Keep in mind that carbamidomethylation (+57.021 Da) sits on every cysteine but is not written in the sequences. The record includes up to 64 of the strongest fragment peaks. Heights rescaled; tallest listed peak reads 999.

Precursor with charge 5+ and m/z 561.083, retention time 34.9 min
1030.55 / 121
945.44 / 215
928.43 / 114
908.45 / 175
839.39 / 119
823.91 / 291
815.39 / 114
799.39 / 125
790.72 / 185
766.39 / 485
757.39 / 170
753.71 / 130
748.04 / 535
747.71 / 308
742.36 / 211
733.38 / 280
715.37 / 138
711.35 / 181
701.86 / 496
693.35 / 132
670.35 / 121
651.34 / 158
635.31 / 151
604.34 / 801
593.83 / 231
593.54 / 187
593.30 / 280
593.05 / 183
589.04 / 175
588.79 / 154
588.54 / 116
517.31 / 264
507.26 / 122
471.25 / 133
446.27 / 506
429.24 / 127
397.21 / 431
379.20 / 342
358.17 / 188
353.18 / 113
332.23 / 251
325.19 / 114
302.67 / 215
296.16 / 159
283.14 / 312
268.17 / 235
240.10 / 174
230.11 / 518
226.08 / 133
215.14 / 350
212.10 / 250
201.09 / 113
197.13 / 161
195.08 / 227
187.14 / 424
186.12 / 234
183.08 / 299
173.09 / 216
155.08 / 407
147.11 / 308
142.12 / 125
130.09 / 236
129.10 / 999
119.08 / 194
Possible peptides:
#1 EALTQQLKNEDETDRPSLESANGKK (very strong, 99%)
Elemental formula: C115H193N35O46
Intensity explained: 64%
Species: Homo sapiens
Interpreted peaks: [(129.10, "y1-H2O"), (604.34, "y6"), (230.11, "int(TQ)"), (446.27, "y4"), (701.86, "y13^2"), (766.39, "y14^2"), (397.21, "b4-H2O"), (187.14, "int(LT-CO)"), (215.14, "int(LT)"), (147.11, "y1"), (183.08, "b2-H2O"), (823.91, "y15^2"), (733.38, "y7"), (517.31, "y5"), (332.23, "y3"), (212.10, "int(TQ-H2O)"), (130.09, "y1-NH3"), (186.12, "int(GK)"), (593.83, "y11^2"), (173.09, "a2"), (945.44, "y17^2"), (302.67, "y6^2"), (358.17, "int(TQQ)"), (757.39, "y14-H2O^2"), (197.13, "int(LT-H2O)"), (296.16, "b3-H2O"), (651.34, "y12^2"), (715.37, "y7-H2O"), (471.25, "int(LTQQ)"), (693.35, "y13-NH3^2"), (753.71, "y20^3"), (429.24, "y4-NH3"), (1030.55, "y10"), (815.39, "y15-NH3^2"), (201.09, "b2")]

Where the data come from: The analysed material came from Homo sapiens. Digested with trypsin. Ions fragmented via HCD.